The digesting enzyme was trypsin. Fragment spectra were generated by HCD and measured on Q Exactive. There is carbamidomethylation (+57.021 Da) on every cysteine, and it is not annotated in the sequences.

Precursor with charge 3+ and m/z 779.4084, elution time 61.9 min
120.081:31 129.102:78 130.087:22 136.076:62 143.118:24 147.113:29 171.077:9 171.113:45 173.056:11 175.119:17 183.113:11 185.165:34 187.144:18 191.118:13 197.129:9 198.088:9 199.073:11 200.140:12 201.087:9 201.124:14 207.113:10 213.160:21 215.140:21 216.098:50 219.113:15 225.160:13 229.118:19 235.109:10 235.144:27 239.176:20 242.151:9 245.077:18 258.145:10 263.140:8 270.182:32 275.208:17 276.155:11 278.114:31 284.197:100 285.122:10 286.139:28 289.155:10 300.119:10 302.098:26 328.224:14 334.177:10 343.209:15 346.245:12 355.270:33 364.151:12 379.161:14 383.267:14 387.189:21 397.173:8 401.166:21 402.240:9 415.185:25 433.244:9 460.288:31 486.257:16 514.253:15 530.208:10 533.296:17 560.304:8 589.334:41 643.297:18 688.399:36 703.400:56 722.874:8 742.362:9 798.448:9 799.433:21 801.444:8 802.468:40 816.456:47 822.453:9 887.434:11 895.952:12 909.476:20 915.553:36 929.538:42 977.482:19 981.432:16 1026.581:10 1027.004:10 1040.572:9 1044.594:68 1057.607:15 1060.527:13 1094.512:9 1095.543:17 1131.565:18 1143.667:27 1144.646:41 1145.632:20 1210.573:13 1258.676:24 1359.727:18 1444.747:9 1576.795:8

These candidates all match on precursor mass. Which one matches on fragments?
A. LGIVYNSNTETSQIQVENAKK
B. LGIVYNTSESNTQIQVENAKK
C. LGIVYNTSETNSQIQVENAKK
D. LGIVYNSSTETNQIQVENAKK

C, which is LGIVYNTSETNSQIQVENAKK. Ion matches (b and y): 17 for A, 17 for B, 19 for C and 16 for D.

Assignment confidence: 99%
Peak identities: {"147.11": "y1", "275.21": "y2", "346.25": "y3", "460.29": "y4", "589.33": "y5", "688.40": "y6", "816.46": "y7", "929.54": "y8", "1057.61": "y9", "1144.65": "y10", "1258.68": "y11", "1359.73": "y12", "895.95": "y16^2", "1027.00": "y18^2", "171.11": "b2", "284.20": "b3", "383.27": "b4", "977.48": "b9", "1095.54": "b20^2", "129.10": "y1-H2O", "130.09": "y1-NH3", "798.45": "y7-H2O", "799.43": "y7-NH3", "1040.57": "y9-NH3", "887.43": "y16-NH3^2", "1060.53": "b10-H2O", "143.12": "a2", "355.27": "a4", "270.18": "int GIV", "379.16": "int YNT", "433.24": "int GIVY", "136.08": "immonium Y"}